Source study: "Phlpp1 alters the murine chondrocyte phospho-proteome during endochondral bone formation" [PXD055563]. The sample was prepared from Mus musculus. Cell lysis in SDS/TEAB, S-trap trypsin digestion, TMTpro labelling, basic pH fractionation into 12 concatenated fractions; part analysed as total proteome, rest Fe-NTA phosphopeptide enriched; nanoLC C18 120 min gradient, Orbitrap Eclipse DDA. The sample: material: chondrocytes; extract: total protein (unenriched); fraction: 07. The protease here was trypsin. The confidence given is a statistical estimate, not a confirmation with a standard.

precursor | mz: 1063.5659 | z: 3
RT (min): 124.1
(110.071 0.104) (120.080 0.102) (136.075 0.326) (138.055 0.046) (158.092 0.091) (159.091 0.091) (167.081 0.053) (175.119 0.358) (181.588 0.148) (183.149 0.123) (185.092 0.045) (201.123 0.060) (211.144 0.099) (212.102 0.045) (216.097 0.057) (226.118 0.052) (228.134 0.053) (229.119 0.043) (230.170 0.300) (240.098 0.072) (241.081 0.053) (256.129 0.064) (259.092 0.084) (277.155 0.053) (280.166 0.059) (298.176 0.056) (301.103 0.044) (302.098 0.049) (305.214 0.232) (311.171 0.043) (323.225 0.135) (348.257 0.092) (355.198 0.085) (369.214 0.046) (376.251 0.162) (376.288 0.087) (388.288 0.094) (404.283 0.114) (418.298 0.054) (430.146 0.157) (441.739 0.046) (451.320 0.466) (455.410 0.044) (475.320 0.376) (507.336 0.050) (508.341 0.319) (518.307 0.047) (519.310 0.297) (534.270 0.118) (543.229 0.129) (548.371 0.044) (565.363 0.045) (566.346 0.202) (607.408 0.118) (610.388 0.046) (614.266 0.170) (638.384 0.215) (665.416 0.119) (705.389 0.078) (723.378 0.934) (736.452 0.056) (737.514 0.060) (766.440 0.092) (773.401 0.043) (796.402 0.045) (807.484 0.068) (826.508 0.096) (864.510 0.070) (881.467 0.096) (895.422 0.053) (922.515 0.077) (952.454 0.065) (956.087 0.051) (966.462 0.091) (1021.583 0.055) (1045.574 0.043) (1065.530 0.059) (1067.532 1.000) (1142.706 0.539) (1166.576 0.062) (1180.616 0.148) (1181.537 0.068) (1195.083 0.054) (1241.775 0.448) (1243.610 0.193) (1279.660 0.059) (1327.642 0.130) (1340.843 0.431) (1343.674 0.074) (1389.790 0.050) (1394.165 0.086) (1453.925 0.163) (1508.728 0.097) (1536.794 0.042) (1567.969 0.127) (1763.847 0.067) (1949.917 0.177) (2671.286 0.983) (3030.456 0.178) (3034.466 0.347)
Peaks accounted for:
451.320  y1 +K(+304.21)
508.341  y2 +G
607.408  y3 +V
736.452  y4 +E
807.484  y5 +A
922.515  y6 +D
1021.583  y7 +V
1389.790  y11
376.251  b1 +(+304.21)-A
475.320  b2 +V
638.384  b3 +Y
766.440  b4 +Q
881.467  b5 +D
1067.532  b7 +AD
1180.616  b8 +I
1343.674  b9 +Y
348.257  a1
610.388  a3
280.166  int. PLS-H2O
298.176  int. PLS
302.098  int. DAD
369.214  int. PLSA
136.075  immonium Y
305.214  cleaved tag
Match: (+304.21)-AVYQDADIYLLDDPLSAVDAEVGK(+304.21) 99%
Calculated mass: 3187.6786 Da
Precursor mass error: -0.8 ppm
Explained intensity: 29%
Bond coverage: 16 of 23
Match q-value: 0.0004
Organism: Mus musculus
Neutral mass: 3187.676 Da
Residues whose order the peaks leave open: A6-D7, L10-D13, P14-A17